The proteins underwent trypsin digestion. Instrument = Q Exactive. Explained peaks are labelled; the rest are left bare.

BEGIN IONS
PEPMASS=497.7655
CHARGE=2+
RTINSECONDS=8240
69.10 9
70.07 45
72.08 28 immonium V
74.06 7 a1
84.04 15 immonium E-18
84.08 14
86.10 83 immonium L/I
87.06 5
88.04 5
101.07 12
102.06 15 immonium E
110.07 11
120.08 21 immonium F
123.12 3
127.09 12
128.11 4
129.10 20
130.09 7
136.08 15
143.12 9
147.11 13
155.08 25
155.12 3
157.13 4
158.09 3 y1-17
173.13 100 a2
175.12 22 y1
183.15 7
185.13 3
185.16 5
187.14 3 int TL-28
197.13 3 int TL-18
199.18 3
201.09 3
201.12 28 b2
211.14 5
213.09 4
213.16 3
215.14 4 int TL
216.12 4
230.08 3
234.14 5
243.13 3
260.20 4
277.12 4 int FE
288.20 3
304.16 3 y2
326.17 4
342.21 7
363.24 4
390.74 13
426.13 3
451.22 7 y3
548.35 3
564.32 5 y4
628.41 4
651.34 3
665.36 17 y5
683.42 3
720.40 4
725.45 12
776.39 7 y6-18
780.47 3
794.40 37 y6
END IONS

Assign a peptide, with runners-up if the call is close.
1) TVETLFER	99%

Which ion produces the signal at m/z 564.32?
The ion at m/z 564.32 is y4, corresponding to the last 4 residues (LFER), charge 1+.

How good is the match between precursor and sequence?
The deviation from the calculated m/z of 497.7638 is +3.4 ppm.

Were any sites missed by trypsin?
Missed cleavages: none.

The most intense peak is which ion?
The peak at m/z 173.13 comes from a2, that is, the first 2 residues (TV), charge 1+, minus CO.